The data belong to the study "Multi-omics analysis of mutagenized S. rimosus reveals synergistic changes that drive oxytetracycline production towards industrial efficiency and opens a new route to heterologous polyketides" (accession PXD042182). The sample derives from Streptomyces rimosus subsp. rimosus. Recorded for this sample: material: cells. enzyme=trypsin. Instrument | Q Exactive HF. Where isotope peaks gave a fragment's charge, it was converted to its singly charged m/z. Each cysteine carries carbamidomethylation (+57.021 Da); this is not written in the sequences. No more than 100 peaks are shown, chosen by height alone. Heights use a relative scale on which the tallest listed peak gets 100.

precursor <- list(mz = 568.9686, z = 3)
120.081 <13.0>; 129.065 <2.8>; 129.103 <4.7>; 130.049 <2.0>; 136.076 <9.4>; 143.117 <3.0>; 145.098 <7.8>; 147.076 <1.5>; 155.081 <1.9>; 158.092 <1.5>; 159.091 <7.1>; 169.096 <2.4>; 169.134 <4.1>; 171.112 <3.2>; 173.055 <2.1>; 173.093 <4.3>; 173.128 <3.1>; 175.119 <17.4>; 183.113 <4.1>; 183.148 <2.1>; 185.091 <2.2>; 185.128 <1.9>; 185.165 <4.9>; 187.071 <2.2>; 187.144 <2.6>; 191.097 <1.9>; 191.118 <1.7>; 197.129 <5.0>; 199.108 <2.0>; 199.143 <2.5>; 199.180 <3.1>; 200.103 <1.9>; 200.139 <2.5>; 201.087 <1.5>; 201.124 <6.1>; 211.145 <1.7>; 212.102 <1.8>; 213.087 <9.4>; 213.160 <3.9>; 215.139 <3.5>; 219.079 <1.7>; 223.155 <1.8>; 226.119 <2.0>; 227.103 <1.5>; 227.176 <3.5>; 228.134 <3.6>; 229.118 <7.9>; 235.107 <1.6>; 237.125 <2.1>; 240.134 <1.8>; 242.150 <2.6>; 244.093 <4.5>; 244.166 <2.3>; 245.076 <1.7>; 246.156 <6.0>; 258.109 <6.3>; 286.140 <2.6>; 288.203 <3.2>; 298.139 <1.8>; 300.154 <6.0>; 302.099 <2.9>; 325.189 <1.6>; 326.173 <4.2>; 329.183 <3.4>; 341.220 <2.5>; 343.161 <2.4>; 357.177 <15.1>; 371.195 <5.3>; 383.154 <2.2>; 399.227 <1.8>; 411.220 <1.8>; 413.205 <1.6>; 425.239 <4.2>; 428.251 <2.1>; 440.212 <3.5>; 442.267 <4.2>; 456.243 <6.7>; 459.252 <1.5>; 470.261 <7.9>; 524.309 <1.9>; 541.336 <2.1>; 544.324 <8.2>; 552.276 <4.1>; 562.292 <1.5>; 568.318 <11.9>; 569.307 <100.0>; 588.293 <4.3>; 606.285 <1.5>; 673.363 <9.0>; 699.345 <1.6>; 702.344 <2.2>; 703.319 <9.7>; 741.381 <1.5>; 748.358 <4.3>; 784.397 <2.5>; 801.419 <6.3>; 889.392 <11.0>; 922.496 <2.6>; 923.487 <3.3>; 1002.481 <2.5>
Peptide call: VEAYVASALQEGAQLR
Chance of being right: 99%
Mods: none
Theoretical neutral mass: 1703.8842 Da
Mass error: -0.2 ppm
Explained intensity: 20%
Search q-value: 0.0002
From protein: Betaine aldehyde dehydrogenase (gbsA2, A0ABY3Z0N0)
Residues: 344-359
Taxon: Streptomyces rimosus
Matched peaks:
m/z 175.119: y1+
m/z 136.076: imm. Y
m/z 673.363: y6+
m/z 544.324: y5+
m/z 229.118: b2+
m/z 258.109: int EGA
m/z 801.419: y7+
m/z 201.124: a2+
m/z 300.154: b3+
m/z 371.195: int LQE
m/z 329.183: int VASA
m/z 288.203: y2+
m/z 784.397: y7-NH3+
m/z 702.344: b7-H2O+
m/z 399.227: y3-NH3+
m/z 562.292: b5+
m/z 158.092: y1-NH3+